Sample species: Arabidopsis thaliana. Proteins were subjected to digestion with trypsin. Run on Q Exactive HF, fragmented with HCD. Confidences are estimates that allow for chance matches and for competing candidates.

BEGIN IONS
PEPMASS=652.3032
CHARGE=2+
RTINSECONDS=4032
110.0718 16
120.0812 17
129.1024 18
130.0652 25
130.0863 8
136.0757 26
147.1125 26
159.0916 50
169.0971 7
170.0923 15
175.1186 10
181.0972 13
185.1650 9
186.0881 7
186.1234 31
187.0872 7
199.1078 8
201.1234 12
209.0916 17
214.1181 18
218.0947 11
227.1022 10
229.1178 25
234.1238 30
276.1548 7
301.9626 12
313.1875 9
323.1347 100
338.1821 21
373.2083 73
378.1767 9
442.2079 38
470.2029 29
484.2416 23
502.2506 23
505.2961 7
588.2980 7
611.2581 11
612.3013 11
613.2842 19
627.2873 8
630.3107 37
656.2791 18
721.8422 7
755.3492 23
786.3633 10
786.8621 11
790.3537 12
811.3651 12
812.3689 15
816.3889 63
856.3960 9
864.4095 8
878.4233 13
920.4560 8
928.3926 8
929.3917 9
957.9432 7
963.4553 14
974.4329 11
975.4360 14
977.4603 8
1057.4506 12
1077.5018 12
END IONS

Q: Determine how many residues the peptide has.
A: 10 residues long.

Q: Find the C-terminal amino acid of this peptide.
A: It is lysine (K).

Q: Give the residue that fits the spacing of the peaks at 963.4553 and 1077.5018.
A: Difference 114.0465, in line with asparagine (N) (residue mass 114.0429).

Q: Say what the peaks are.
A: 120.0812 Imm-F, 129.1024 y1-H2O, 130.0863 y1-NH3, 147.1125 y1, 159.0916 Imm-W, 199.1078 a2, 209.0916 b2-H2O, 227.1022 b2, 276.1548 y2, 323.1347 b3-H2O, 373.2083 y3, 470.2029 b4-H2O, 484.2416 y4-H2O, 502.2506 y4, 612.3013 y5-H2O, 613.2842 y5-NH3, 630.3107 y5, 656.2791 b5-H2O, 816.3889 y6, 963.4553 y7, 1077.5018 y8

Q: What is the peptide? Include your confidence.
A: EPNFWQEPEK
Match probability: 99%

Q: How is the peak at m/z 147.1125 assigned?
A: The signal at m/z 147.1125 is annotated y1: the last residue (K), charge 1+.

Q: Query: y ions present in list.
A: y1, y2, y3, y4, y5, y6, y7 and y8.

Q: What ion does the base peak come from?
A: That peak, m/z 323.1347, is b3-H2O: the first 3 residues (EPN), charge 1+ after loss of water.

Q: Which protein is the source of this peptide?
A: Probable protein phosphatase 2C 39 (At3g15260, Q9LDA7), residues 100 to 109; number of other genes with the same peptide: 2.